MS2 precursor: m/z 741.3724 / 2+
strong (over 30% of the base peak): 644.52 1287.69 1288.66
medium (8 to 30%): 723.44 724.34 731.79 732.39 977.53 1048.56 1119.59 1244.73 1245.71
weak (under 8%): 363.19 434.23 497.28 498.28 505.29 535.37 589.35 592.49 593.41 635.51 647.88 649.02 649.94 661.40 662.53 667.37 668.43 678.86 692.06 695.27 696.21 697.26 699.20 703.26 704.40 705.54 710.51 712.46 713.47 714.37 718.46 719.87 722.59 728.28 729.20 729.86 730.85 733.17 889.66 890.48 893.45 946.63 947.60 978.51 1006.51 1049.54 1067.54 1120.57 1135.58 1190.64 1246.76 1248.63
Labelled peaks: 363.19 is b4 | 434.23 is b5 | 505.29 is b6 | 589.35 is y5 | 644.52 is y12^2 | 704.40 is y6 | 732.39 is precursor-18^2 | 890.48 is y7 | 893.45 is b9 | 977.53 is y8 | 1006.51 is b10 | 1048.56 is y9 | 1049.54 is y9 iso1 | 1119.59 is y10 | 1120.57 is y10 iso1 | 1135.58 is b11 | 1190.64 is y11 | 1248.63 is b12 | 1287.69 is y12 | 1288.66 is y12 iso1
Candidate sequences:
#1 GHPAAASWDLELSK	confident
Monoisotopic mass: 1480.7310 Da; Error: -0.5 ppm; Intensity explained: 60%; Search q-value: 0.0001; Protein match: Uncharacterized protein (CHLRE_05g240850v5, A8J841); Position in protein: 521-534; Taxon: Chlamydomonas reinhardtii

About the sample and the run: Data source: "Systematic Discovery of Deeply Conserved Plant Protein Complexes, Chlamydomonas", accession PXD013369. Biological source: Chlamydomonas reinhardtii. Enzyme used for proteolysis: trypsin. Fragmentation: CID. MS2 resolution: low (0.5 m/z tolerance).